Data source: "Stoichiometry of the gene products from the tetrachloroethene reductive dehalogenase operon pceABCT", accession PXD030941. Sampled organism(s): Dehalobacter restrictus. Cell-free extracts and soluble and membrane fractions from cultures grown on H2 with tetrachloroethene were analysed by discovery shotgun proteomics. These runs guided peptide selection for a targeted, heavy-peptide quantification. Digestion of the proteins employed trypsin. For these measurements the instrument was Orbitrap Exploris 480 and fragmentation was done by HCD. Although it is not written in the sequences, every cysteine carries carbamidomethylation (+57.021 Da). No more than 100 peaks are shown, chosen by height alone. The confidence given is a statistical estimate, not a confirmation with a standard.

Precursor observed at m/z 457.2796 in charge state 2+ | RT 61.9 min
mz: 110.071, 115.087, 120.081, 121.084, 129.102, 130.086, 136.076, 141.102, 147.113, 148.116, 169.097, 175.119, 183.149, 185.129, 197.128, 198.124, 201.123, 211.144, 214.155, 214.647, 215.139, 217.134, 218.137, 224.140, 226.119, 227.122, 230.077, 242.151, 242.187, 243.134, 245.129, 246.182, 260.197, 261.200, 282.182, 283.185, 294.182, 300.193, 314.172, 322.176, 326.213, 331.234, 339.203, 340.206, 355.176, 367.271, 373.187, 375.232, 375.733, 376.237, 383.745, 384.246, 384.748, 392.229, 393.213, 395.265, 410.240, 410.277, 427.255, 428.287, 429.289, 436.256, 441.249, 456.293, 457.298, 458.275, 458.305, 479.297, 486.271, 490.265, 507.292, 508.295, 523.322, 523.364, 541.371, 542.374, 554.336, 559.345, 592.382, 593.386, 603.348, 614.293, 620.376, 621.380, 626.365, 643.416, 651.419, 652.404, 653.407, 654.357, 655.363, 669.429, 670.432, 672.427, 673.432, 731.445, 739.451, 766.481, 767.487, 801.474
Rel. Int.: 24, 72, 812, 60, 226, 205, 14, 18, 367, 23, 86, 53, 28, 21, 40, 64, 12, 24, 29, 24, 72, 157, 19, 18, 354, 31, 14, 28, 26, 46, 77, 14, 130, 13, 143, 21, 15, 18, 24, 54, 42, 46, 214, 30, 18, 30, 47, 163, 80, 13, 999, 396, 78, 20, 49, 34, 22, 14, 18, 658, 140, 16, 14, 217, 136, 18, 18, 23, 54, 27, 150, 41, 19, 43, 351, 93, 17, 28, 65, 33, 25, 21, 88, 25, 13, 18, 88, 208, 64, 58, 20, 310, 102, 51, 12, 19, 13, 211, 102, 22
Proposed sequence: FPQLPALK - firm, 99%
PTMs: none
Monoisotopic mass: 912.5433 Da
Explained intensity: 83%
Bond coverage: 7 of 7
Source protein: N-acetyltransferase domain-containing protein (GQ588_12415, A0A857DJB1)
Residues: 84-91
Observed mass: 912.545 Da
Fragment ions: 147.113 = y1, 260.197 = y2, 331.234 = y3, 428.287 = y4, 214.647 = y4++, 541.371 = y5, 669.429 = y6, 766.481 = y7, 383.745 = y7++, 245.129 = b2, 373.187 = b3, 486.271 = b4, 654.357 = b6, 129.102 = y1-H2O, 130.086 = y1-NH3, 242.187 = y2-H2O, 410.277 = y4-H2O, 652.404 = y6-NH3, 375.232 = y7-NH3++, 355.176 = b3-H2O, 217.134 = a2, 458.275 = a4, 626.365 = a6, 141.102 = int(PA-CO), 169.097 = int(PA), 183.149 = int(LP-CO), 185.129 = int(AL), 198.124 = int(PQ-CO), 211.144 = int(LP), 214.155 = int(QL-CO), 226.119 = int(PQ), 242.151 = int(QL), 282.182 = int(LPA), 339.203 = int(PQL), 395.265 = int(LPAL), 410.240 = int(QLPA), 436.256 = int(PQLP), 507.292 = int(PQLPA), 620.376 = int(PQLPAL), 120.081 = immonium F, 121.084 = immonium F isotope, 148.116 = y1 isotope, 218.137 = a2 isotope, 227.122 = int(PQ) isotope, 261.200 = y2 isotope, 283.185 = int(LPA) isotope, 340.206 = int(PQL) isotope, 375.733 = y7-NH3++ isotope, 376.237 = y7-NH3++ 2nd isotope, 384.246 = y7++ isotope, 384.748 = y7++ 2nd isotope, 429.289 = y4 isotope, 508.295 = int(PQLPA) isotope, 542.374 = y5 isotope, 621.380 = int(PQLPAL) isotope, 653.407 = y6-NH3 isotope, 655.363 = b6 isotope, 670.432 = y6 isotope, 767.487 = y7 isotope